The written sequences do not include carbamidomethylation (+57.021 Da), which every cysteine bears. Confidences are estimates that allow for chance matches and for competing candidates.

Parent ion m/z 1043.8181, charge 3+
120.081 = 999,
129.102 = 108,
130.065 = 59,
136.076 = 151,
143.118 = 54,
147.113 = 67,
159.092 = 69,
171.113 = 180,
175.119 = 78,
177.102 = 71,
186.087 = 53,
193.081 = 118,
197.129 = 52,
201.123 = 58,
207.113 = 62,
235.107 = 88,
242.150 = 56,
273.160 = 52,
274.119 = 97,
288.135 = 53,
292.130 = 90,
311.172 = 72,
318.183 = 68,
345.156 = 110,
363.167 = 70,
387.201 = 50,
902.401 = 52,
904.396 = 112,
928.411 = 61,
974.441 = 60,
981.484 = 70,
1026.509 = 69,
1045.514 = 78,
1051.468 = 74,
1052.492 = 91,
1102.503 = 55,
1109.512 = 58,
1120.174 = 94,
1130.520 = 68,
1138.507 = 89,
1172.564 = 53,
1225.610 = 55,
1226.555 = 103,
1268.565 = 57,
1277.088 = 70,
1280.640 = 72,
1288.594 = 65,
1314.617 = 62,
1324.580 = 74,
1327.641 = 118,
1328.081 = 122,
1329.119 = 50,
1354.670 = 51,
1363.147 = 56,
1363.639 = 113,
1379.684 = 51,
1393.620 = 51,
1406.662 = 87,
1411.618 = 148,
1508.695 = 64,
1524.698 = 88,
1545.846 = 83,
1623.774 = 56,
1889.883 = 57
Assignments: y2 +SS at 193.081, y9 at 904.396, y10 +F at 1051.468, y11 +S at 1138.507, y12 +W at 1324.580, y13 +S at 1411.618, y14 +L at 1524.698, y15 +V at 1623.774, y17 +HE at 1889.883, y23 2+ at 1226.555, y24 2+ +T at 1277.088, y26 2+ +AT at 1363.147, y27 2+ +S at 1406.662, y29 2+ +GF at 1508.695, b2 +IG at 171.113, b3 +F at 318.183, y13-H2O at 1393.620, b4-H2O at 387.201, a2 at 143.118, int LS at 201.123, int FS-CO at 207.113, int FS at 235.107, int SW at 274.119, int GFS at 292.130, int GFSA at 363.167, immonium F at 120.081, immonium Y at 136.076, immonium W at 159.092, y26 2+ isotope at 1363.639
Top candidate: IGFSATTGAEYAAHEVLSWSFHSELSGTSS (99%)
Modified residues: none
Molecular formula: C139H201N35O48
Intensity explained: 58%
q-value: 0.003
Measured neutral mass: 3128.432 Da
Order not fixed by the main ion series: A5-T6, G8-A13, H14-E15, H22-T28

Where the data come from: Proteolysis: trypsin. Spectra were recorded on Q Exactive HF using HCD fragmentation.